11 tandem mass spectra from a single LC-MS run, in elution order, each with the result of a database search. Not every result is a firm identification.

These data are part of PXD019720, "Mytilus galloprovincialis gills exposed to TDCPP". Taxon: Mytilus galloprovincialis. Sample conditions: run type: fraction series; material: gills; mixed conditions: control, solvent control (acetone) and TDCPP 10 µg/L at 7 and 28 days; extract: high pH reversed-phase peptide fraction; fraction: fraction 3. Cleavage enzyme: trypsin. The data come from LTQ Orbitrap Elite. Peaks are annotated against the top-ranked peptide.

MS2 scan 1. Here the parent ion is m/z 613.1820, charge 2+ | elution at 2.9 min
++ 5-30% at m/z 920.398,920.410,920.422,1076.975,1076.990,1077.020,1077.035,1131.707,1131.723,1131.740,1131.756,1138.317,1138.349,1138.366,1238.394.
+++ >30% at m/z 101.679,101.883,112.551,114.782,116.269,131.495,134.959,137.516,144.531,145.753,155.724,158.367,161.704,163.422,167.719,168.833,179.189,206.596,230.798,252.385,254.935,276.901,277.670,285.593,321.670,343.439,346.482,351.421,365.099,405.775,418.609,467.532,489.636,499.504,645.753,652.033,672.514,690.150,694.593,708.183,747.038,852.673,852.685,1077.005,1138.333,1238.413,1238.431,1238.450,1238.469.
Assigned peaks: no assignments
Proposed peptide: no confident match

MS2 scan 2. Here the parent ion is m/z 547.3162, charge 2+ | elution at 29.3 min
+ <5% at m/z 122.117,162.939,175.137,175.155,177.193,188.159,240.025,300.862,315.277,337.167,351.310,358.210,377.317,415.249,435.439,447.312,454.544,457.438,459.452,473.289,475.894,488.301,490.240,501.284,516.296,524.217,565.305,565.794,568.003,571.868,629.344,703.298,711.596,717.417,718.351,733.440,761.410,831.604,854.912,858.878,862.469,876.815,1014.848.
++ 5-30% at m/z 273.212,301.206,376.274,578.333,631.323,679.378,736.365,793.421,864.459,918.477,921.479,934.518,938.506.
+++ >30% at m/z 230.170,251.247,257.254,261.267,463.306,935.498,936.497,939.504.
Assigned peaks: no assignments
Proposed peptide: no confident match

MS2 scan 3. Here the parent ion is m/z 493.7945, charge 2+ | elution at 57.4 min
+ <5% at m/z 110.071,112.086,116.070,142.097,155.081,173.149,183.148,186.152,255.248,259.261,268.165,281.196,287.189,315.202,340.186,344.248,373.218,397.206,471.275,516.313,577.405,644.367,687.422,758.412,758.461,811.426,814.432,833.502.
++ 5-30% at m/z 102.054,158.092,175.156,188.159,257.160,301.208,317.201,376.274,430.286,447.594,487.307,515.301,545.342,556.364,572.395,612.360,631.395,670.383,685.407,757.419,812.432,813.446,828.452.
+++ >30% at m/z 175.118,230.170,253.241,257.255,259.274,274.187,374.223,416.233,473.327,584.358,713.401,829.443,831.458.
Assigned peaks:
* 175.118 = y1 +R
* 274.187 = y2 +V
* 516.313 = y4 +IE
* 670.383 = y6 +GP
* 317.201 = b1 +(+229.16)-S
* 374.223 = b2 +G
* 471.275 = b3 +P
* 584.358 = b4 +I
* 713.401 = b5 +E
* 158.092 = y1-NH3
* 257.160 = y2-NH3
* 556.364 = a4
* 685.407 = a5
* 268.165 = internal GPI
* 340.186 = internal PIE
* 397.206 = internal GPIE
* 102.054 = Imm-E
* 112.086 = Imm-R-NH3
* 230.170 = tag ion
Proposed peptide: (+229.16)-SGPIEVR
Reliability: strong
Other candidates: -

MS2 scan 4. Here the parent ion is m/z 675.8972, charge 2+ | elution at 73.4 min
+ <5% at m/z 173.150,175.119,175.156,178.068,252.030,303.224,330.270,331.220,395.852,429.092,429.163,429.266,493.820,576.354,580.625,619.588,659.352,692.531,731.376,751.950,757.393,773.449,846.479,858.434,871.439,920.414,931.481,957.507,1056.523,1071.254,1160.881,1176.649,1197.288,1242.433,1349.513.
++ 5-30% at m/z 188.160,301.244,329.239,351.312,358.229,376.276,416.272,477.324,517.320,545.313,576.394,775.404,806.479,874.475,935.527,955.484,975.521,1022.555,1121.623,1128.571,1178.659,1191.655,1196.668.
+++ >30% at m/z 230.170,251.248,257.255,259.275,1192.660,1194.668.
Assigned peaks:
* 376.276 = y1 +K(+229.16)
* 477.324 = y2 +T
* 576.394 = y3 +V
* 806.479 = y5 +ET
* 935.527 = y6 +E
* 1022.555 = y7 +S
* 329.239 = b1 +(+229.16)-V
* 416.272 = b2 +S
* 545.313 = b3 +E
* 775.404 = b5 +ET
* 874.475 = b6 +V
* 975.521 = b7 +T
* 757.393 = b5-H2O
* 957.507 = b7-H2O
* 301.244 = a1
* 517.320 = a3
* 846.479 = a6
* 230.170 = tag ion
Proposed peptide: (+229.16)-VSEETVTK(+229.16)
Reliability: moderate
Other candidates: -

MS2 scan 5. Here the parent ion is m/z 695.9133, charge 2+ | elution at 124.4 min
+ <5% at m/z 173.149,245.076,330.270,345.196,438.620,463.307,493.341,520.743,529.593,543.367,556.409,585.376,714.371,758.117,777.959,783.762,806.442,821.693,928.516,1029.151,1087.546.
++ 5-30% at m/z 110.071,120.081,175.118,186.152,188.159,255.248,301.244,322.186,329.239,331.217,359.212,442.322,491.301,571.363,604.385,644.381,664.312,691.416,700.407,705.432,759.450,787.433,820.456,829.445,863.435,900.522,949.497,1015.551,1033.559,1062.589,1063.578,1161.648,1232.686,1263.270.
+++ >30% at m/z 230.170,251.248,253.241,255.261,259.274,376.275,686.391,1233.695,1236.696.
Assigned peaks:
* 376.275 = y1 +K(+229.16)
* 491.301 = y2 +D
* 604.385 = y3 +L
* 705.432 = y4 +T
* 820.456 = y5 +D
* 949.497 = y6 +E
* 1062.589 = y7 +L
* 329.239 = b1 +(+229.16)-V
* 442.322 = b2 +L
* 571.363 = b3 +E
* 686.391 = b4 +D
* 787.433 = b5 +T
* 900.522 = b6 +L
* 1015.551 = b7 +D
* 301.244 = a1
* 543.367 = a3
* 230.170 = tag ion
Proposed peptide: (+229.16)-VLEDTLDK(+229.16)
Reliability: strong
Other candidates: -

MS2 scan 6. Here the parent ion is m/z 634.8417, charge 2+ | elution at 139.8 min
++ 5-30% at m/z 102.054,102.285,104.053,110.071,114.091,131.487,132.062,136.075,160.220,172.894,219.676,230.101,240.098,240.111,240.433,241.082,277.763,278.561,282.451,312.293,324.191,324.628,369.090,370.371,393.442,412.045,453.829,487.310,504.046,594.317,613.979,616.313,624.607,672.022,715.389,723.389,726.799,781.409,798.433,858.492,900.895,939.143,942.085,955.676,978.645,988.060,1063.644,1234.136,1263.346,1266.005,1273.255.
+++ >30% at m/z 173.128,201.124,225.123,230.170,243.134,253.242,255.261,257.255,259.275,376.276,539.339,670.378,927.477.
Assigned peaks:
* 376.276 = y1 +K(+229.16)
* 539.339 = y2 +Y
* 670.378 = y3 +M
* 798.433 = y4 +Q
* 927.477 = y5 +E
* 243.134 = b2 +(+42.01)-VT
* 781.409 = y4-NH3
* 225.123 = b2-H2O
* 324.191 = b3-H2O
* 114.091 = a1
* 102.054 = Imm-E
* 104.053 = Imm-M
* 136.075 = Imm-Y
* 230.170 = tag ion
Proposed peptide: (+42.01)-VTVEQMYK(+229.16)
Reliability: strong
Other candidates: -

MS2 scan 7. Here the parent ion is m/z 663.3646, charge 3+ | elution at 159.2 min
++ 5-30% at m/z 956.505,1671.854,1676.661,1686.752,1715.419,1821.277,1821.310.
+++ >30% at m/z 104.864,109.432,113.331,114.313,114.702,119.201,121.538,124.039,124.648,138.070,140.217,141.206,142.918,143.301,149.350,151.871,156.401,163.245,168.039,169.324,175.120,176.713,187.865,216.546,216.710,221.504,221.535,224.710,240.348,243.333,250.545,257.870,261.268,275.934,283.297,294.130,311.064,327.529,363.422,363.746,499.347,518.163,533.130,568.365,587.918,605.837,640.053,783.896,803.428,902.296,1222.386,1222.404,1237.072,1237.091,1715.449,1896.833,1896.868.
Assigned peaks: no assignments
Proposed peptide: unidentified

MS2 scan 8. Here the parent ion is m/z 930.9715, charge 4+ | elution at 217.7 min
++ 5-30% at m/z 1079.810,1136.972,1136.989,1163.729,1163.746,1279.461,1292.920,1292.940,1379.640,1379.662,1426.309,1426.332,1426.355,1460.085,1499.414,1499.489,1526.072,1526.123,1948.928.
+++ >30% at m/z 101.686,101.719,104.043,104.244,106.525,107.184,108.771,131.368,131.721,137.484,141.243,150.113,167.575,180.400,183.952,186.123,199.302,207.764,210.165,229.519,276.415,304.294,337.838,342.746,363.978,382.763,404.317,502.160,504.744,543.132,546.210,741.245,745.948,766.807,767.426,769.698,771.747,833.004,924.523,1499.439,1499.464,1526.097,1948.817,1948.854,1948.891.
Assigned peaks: no assignments
Proposed peptide: unknown

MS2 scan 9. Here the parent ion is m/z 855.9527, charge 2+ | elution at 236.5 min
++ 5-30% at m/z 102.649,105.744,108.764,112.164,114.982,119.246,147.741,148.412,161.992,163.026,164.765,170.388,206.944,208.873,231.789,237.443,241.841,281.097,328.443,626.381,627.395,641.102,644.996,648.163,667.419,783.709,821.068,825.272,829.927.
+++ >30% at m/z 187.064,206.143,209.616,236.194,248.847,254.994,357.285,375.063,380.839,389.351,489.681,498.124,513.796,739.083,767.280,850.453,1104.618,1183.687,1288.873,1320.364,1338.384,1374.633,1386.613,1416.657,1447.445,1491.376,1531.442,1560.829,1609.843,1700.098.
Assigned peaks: no assignments
Proposed peptide: unknown

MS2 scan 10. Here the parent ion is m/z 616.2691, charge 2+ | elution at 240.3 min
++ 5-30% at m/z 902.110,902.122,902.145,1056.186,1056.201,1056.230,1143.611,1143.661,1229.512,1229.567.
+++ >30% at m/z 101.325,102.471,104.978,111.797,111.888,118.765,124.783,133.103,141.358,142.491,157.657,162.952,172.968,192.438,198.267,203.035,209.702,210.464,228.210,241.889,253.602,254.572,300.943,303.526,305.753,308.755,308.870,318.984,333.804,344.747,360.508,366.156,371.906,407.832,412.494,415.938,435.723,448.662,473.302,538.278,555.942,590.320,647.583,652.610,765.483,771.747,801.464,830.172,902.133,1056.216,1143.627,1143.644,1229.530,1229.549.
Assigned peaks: no assignments
Proposed peptide: no reliable match

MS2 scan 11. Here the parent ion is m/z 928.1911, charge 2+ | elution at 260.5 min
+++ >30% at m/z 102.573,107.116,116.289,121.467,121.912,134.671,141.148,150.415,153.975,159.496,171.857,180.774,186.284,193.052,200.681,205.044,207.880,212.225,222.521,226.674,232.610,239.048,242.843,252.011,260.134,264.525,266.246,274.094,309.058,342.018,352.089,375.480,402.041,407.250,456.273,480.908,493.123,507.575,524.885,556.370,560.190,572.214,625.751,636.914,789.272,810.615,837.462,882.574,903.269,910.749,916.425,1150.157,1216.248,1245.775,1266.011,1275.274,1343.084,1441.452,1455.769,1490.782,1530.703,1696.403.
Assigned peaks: no assignments
Proposed peptide: unknown